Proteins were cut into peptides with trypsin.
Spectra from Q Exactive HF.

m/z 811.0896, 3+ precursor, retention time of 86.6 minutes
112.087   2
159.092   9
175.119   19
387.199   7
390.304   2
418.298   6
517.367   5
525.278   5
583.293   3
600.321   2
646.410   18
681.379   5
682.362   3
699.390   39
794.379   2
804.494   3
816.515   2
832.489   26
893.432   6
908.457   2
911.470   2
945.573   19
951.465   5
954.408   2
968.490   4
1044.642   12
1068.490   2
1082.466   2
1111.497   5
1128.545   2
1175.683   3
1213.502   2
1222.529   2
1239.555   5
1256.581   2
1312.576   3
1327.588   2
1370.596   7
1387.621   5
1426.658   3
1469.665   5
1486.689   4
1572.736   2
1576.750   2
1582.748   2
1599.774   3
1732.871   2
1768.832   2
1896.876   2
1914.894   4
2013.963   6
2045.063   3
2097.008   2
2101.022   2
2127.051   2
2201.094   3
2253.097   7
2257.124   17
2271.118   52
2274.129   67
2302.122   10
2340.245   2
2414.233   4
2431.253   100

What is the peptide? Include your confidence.
1. (+304.21)-LVEWIVMQC(+57.02)GPDVGRPDR (99%)

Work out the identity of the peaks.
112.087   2 R-NH3 immonium
159.092   9 W immonium
175.119   19 y1
387.199   7 y3
390.304   2 a1
418.298   6 b1
517.367   5 b2
525.278   5 PDVGR internal
583.293   3 y5-NH3
600.321   2 y5
646.410   18 b3
681.379   5 y6-H2O
682.362   3 y6-NH3
699.390   39 y6
794.379   2 ?
804.494   3 a4
816.515   2 ?
832.489   26 b4
893.432   6 y15++
908.457   2 ?
911.470   2 y8
945.573   19 b5
951.465   5 y9-NH3
954.408   2 ?
968.490   4 y9
1044.642   12 b6
1068.490   2 ?
1082.466   2 ?
1111.497   5 y10-NH3
1128.545   2 ?
1175.683   3 b7
1213.502   2 ?
1222.529   2 ?
1239.555   5 y11-NH3
1256.581   2 y11
1312.576   3 ?
1327.588   2 ?
1370.596   7 y12-NH3
1387.621   5 y12
1426.658   3 ?
1469.665   5 y13-NH3
1486.689   4 y13
1572.736   2 ?
1576.750   2 ?
1582.748   2 y14-NH3
1599.774   3 y14
1732.871   2 b12
1768.832   2 y15-NH3
1896.876   2 y16-H2O
1914.894   4 y16
2013.963   6 y17
2045.063   3 b15
2097.008   2 ?
2101.022   2 ?
2127.051   2 ?
2201.094   3 ?
2253.097   7 ?
2257.124   17 b17
2271.118   52 ?
2274.129   67 ?
2302.122   10 ?
2340.245   2 ?
2414.233   4 ?
2431.253   100 parent

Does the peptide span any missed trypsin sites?
None.